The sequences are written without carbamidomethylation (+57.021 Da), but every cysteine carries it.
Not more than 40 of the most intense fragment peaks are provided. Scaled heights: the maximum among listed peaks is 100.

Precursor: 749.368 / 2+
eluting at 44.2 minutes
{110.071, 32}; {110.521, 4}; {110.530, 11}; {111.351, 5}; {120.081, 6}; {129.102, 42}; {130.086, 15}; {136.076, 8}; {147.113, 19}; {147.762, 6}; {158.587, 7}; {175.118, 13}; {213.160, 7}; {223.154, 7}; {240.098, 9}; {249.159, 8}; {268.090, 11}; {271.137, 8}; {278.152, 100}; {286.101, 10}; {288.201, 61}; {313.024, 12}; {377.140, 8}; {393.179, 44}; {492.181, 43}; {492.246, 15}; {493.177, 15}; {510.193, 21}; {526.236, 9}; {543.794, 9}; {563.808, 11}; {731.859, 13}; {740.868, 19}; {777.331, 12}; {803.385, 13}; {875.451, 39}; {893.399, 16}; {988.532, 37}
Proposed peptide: [Acetyl]-ENSHLGNVLVDMK (99%)
PTMs: acetylation on the N-terminus
Elemental formula: C63H104N18O22S
Monoisotopic mass: 1496.7293 Da
Intensity explained: 66%
Backbone bonds with an ion: 8 of 12
Observed mass: 1496.721 Da
Order not fixed by the main ion series: E1-N2, S3-H4, G6-V8
What each peak is:
110.071  imm. H
129.102  y1-H2O+
130.086  y1-NH3+
147.113  y1+
213.160  int VL
268.090  b2-H2O+
271.137  int GNV
278.152  y2+
286.101  b2+
393.179  y3+
492.181  b4-H2O+
492.246  y4+
510.193  b4+
740.868  precursor-NH3++
875.451  y8+
893.399  b8+
988.532  y9+

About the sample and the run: Biological source: Homo sapiens. The peptides come from proteins digested with trypsin. The technique used to fragment the peptides was HCD.